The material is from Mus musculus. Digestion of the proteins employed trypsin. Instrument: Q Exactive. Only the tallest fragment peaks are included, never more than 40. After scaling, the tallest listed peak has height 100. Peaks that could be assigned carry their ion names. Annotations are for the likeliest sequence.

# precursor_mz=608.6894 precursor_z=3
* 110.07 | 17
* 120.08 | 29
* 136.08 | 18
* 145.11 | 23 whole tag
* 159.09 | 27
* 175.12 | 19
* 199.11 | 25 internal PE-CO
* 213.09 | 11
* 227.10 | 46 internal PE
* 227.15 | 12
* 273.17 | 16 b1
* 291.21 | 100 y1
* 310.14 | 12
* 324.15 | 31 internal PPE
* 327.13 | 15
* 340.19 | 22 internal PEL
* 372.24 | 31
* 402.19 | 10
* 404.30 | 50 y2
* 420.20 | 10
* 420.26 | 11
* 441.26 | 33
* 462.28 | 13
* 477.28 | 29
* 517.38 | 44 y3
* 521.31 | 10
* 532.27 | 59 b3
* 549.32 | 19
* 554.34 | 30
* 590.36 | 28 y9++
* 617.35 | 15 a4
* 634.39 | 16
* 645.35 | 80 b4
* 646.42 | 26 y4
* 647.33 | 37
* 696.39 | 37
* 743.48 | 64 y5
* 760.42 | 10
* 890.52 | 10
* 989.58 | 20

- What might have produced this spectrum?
  [+144.1021]-QVC[+57.0215]IPPELPELLK[+144.1021]
Confidence: 99%